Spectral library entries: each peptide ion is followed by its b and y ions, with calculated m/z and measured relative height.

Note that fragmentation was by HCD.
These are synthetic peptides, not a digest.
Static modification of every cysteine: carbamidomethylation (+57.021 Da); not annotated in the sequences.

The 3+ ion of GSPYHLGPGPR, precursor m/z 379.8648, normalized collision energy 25
136.589; 2 <y2²⁺>,
145.061; 368 <b2>,
175.119; 16 <y1>,
213.627; 261 <y4²⁺>,
242.137; 82 <y5²⁺>,
272.172; 33 <y2>,
298.679; 27 <y6²⁺>,
328.164; 6 <b6²⁺>,
329.193; 93 <y3>,
356.674; 3 <b7²⁺>,
367.209; 612 <y7²⁺>,
426.246; 344 <y4>,
448.741; 290 <y8²⁺>,
483.267; 507 <y5>,
497.267; 999 <y9²⁺>,
540.783; 4 <y10²⁺>,
542.236; 5 <b5>,
596.352; 245 <y6>,
655.320; 2 <b6>,
712.341; 4 <b7>,
733.410; 137 <y7>,
896.474; 29 <y8>

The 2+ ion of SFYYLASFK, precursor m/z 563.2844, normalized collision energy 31
147.113; 70 <y1>,
235.108; 349 <b2>,
294.181; 85 <y2>,
381.213; 197 <y3>,
398.171; 102 <b3>,
446.234; 24 <y7²⁺>,
452.250; 213 <y4>,
561.234; 10 <b4>,
565.334; 340 <y5>,
674.318; 4 <b5>,
728.398; 560 <y6>,
745.356; 10 <b6>,
891.461; 999 <y7>,
1038.530; 19 <y8>

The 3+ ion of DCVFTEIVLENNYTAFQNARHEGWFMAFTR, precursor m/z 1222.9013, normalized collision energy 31
175.119; 782 <y1>,
276.065; 999 <b2>,
276.167; 140 <y2>,
375.133; 838 <b3>,
522.202; 222 <b4>,
752.292; 185 <b6>,
865.376; 192 <b7>,
1015.482; 289 <y8>,
1035.492; 293 <y17²⁺>,
1117.023; 181 <y18²⁺>,
1144.524; 164 <y9>,
1231.066; 406 <y20²⁺>,
1295.588; 749 <y21²⁺>,
1320.614; 167 <b11>,
1352.130; 772 <y22²⁺>,
1401.664; 644 <y23²⁺>,
1458.206; 478 <y24²⁺>,
1522.727; 394 <y25²⁺>,
1573.251; 477 <y26²⁺>,
1646.785; 291 <y27²⁺>

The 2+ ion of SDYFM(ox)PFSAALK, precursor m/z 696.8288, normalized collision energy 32
147.113; 112 <y1>,
203.066; 86 <b2>,
260.197; 58 <y2>,
331.234; 56 <y3>,
366.130; 340 <b3>,
402.271; 63 <y4>,
440.733; 59 <y8²⁺>,
489.303; 81 <y5>,
513.198; 94 <b4>,
514.268; 20 <y9²⁺>,
636.372; 23 <y6>,
660.233; 39 <b5>,
733.424; 999 <y7>,
880.460; 241 <y8>,
1027.528; 119 <y9>,
1190.591; 15 <y10>

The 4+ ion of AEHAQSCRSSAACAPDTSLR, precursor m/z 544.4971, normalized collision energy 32
175.119; 52 <y1>,
314.140; 14 <b8³⁺>,
338.146; 73 <b3>,
344.685; 724 <y6²⁺>,
375.235; 54 <y3>,
380.203; 45 <y7²⁺>,
395.840; 24 <b11³⁺>,
409.183; 51 <b4>,
419.519; 31 <b12³⁺>,
476.283; 322 <y4>,
537.242; 36 <b5>,
557.738; 120 <b10²⁺>,
591.310; 260 <y5>,
593.257; 442 <b11²⁺>,
628.775; 591 <b12²⁺>,
688.362; 999 <y6>,
708.791; 308 <b13²⁺>,
759.400; 69 <y7>

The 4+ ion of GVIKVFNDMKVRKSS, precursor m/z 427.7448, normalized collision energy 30
106.050; 27 <y1>,
157.097; 137 <b2>,
193.082; 15 <y2>,
270.181; 16 <b3>,
279.165; 23 <y7³⁺>,
288.677; 9 <y5²⁺>,
317.508; 4 <y8³⁺>,
321.177; 29 <y3>,
322.710; 4 <b6²⁺>,
352.724; 73 <y6²⁺>,
398.276; 12 <b4>,
404.545; 5 <y10³⁺>,
418.245; 338 <y7²⁺>,
437.245; 6 <b8²⁺>,
437.568; 6 <y11³⁺>,
475.758; 104 <y8²⁺>,
477.278; 70 <y4>,
480.266; 299 <y12³⁺>,
497.345; 61 <b5>,
517.961; 243 <y13³⁺>,
532.779; 205 <y9²⁺>,
550.984; 10 <y14³⁺>,
576.346; 158 <y5>,
606.314; 465 <y10²⁺>,
644.413; 25 <b6>,
655.848; 999 <y11²⁺>,
704.441; 95 <y6>,
719.895; 359 <y12²⁺>,
758.445; 6 <b13²⁺>,
758.456; 6 <b7>,
835.482; 52 <y7>,
873.483; 11 <b8>,
950.509; 33 <y8>,
1064.552; 45 <y9>,
1211.620; 14 <y10>

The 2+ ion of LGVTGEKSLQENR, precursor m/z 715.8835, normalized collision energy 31
171.113; 107 <b2>,
175.119; 153 <y1>,
270.181; 161 <b3>,
289.162; 275 <y2>,
371.229; 118 <b4>,
418.204; 112 <y3>,
428.250; 46 <b5>,
437.741; 78 <y7²⁺>,
502.262; 22 <y8²⁺>,
530.773; 231 <y9²⁺>,
546.263; 139 <y4>,
557.293; 82 <b6>,
581.297; 999 <y10²⁺>,
630.831; 322 <y11²⁺>,
659.341; 780 <y12²⁺>,
659.347; 780 <y5>,
685.388; 76 <b7>,
746.379; 761 <y6>,
772.420; 63 <b8>,
874.474; 419 <y7>,
885.504; 47 <b9>,
1003.517; 170 <y8>,
1060.538; 522 <y9>,
1142.605; 55 <b11>,
1161.586; 445 <y10>,
1256.648; 20 <b12>,
1317.676; 39 <y12>

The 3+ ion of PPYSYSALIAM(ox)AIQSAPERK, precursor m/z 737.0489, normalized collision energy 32
147.113; 118 <y1>,
265.158; 36 <y4²⁺>,
303.214; 60 <y2>,
358.176; 65 <b3>,
408.222; 52 <y7²⁺>,
445.208; 60 <b4>,
464.764; 87 <y8²⁺>,
500.283; 91 <y9²⁺>,
529.309; 415 <y4>,
573.800; 109 <y10²⁺>,
600.346; 268 <y5>,
608.271; 74 <b5>,
609.319; 96 <y11²⁺>,
665.861; 77 <y12²⁺>,
687.378; 722 <y6>,
766.341; 273 <b7>,
815.437; 999 <y7>,
879.425; 695 <b8>,
926.485; 88 <y17²⁺>,
928.521; 318 <y8>,
999.558; 234 <y9>,
1008.017; 42 <y18²⁺>,
1056.543; 51 <y19²⁺>,
1063.546; 298 <b10>,
1146.594; 124 <y10>,
1210.581; 34 <b11>,
1217.631; 152 <y11>,
1281.618; 145 <b12>

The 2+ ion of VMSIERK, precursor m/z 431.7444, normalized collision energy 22
147.113; 67 <y1>,
231.116; 161 <b2>,
303.214; 40 <y2>,
316.690; 79 <y5²⁺>,
318.148; 24 <b3>,
382.210; 198 <y6²⁺>,
431.232; 147 <b4>,
432.257; 999 <y3>,
545.341; 61 <y4>,
560.275; 10 <b5>,
632.373; 735 <y5>,
716.376; 13 <b6>,
763.413; 109 <y6>

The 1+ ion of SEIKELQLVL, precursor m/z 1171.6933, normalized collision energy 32
217.082; 360 <b2>,
330.166; 273 <b3>,
458.261; 241 <b4>,
587.304; 999 <b5>,
700.388; 827 <b6>,
828.446; 503 <b7>,
842.535; 107 <y7>,
941.530; 667 <b8>,
955.619; 87 <y8>,
1040.599; 565 <b9>

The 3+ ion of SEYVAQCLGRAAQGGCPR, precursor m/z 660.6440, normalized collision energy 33
175.119; 117 <y1>,
217.082; 271 <b2>,
272.172; 53 <y2>,
380.145; 178 <b3>,
515.254; 68 <y10²⁺>,
546.245; 55 <y5>,
571.796; 85 <y11²⁺>,
651.811; 273 <y12²⁺>,
674.304; 78 <y6>,
715.841; 344 <y13²⁺>,
745.341; 60 <y7>,
751.359; 999 <y14²⁺>,
800.893; 410 <y15²⁺>,
816.378; 60 <y8>,
882.425; 368 <y16²⁺>

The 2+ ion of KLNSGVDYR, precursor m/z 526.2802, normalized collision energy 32
175.119; 378 <y1>,
242.186; 81 <b2>,
338.182; 463 <y2>,
453.209; 59 <y3>,
609.299; 223 <y5>,
696.331; 446 <y6>,
714.378; 138 <b7>,
810.374; 999 <y7>,
923.458; 663 <y8>